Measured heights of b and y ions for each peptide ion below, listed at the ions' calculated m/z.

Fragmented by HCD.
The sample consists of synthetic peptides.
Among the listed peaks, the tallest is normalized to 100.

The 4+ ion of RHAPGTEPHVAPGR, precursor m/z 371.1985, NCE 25
147.59; 24 = b2++,
165.10; 4 = y3++,
175.12; 7 = y1,
183.11; 20 = b3++,
200.62; 1 = y4++,
231.63; 2 = b4++,
232.14; 1 = y2,
250.15; 1 = y5++,
260.14; 7 = b5++,
288.16; 1 = y8+++,
294.17; 87 = b2,
310.67; 7 = b6++,
318.68; 24 = y6++,
328.50; 24 = b9+++,
329.19; 45 = y3,
361.52; 5 = b10+++,
365.20; 84 = b3,
367.21; 95 = y7++,
373.20; 100 = y11+++,
375.19; 23 = b7++,
385.20; 4 = b11+++,
396.88; 3 = y12+++,
400.23; 80 = y4,
423.71; 10 = b8++,
431.73; 4 = y8++,
442.56; 1 = y13+++,
462.26; 1 = b4,
482.25; 8 = y9++,
492.24; 20 = b9++,
499.30; 70 = y5,
510.76; 48 = y10++,
519.28; 5 = b5,
541.78; 1 = b10++,
559.29; 77 = y11++,
577.30; 1 = b11++,
594.81; 2 = y12++,
620.33; 6 = b6,
636.36; 10 = y6,
733.41; 31 = y7,
749.37; 8 = b7,
846.42; 2 = b8,
862.45; 1 = y8,
963.50; 1 = y9,
1020.52; 2 = y10

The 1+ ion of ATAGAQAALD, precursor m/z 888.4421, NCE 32
173.09; 20 = b2,
244.13; 16 = b3,
247.13; 16 = y2,
301.15; 61 = b4,
372.19; 89 = b5,
500.25; 65 = b6,
517.26; 14 = y5,
571.28; 100 = b7,
642.32; 52 = b8,
755.40; 9 = b9

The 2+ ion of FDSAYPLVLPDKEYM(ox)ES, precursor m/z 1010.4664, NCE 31
263.10; 17 = b2,
350.13; 19 = b3,
421.17; 14 = b4,
584.24; 7 = b5,
802.33; 10 = y6,
893.42; 6 = b15++,
1014.41; 100 = y8,
1127.49; 33 = y9,
1226.56; 10 = y10,
1436.70; 54 = y12,
1475.74; 5 = b13,
1599.76; 8 = y13

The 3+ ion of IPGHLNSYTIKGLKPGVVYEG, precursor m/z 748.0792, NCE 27
205.08; 26 = y2,
211.14; 26 = b2,
268.17; 14 = b3,
368.15; 48 = y3,
405.22; 25 = b4,
492.25; 14 = b9++,
573.83; 15 = y11++,
612.84; 13 = b11++,
632.35; 20 = b6,
641.35; 31 = b12++,
697.89; 47 = b13++,
719.38; 26 = b7,
720.36; 54 = y7,
761.94; 38 = b14++,
848.45; 14 = y8,
862.96; 15 = y16++,
888.51; 40 = b17++,
919.51; 20 = y17++,
938.05; 100 = b18++,
983.49; 45 = b9,
1016.55; 56 = y19++,
1018.56; 75 = y10,
1019.58; 65 = b19++,
1065.07; 26 = y20++,
1096.58; 47 = b10,
1146.65; 28 = y11